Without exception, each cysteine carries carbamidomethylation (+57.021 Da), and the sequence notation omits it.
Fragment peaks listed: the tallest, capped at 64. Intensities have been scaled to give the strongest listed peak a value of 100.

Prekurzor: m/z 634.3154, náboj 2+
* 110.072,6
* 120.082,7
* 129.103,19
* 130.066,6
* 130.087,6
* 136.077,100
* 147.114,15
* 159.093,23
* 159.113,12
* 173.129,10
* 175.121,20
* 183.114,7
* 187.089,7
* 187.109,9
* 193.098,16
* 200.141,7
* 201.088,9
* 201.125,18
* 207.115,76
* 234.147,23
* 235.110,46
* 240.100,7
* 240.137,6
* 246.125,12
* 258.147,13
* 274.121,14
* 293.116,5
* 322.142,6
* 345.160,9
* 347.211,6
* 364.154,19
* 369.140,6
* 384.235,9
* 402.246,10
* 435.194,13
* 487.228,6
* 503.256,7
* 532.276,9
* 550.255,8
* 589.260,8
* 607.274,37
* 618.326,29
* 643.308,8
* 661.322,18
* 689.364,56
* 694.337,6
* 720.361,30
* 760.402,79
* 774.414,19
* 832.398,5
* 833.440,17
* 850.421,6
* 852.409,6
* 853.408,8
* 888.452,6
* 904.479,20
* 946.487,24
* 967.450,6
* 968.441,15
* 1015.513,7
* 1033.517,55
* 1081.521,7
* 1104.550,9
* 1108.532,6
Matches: {"AYEALLGNSN[+0.9840]SK": 0.50, "AYEALLGN[+0.9840]SNSK": 0.50}
The doubt is over which residue is modified.
Measured neutral mass: 1266.616 Da
Labelled peaks (first sequence): 147.11 (y1); 234.15 (y2); 550.26 (y5); 607.27 (y6); 720.36 (y7); 833.44 (y8); 904.48 (y9); 1033.52 (y10); 235.11 (b2); 364.15 (b3); 435.19 (b4); 129.10 (y1-H2O); 130.09 (y1-NH3); 589.26 (y6-H2O); 1015.51 (y10-H2O); 207.12 (a2); 201.09 (EA internal); 293.12 (YE internal); 136.08 (imm. Y)

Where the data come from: The protease used was trypsin. For these measurements the instrument was Orbitrap Fusion Lumos and fragmentation was done by HCD.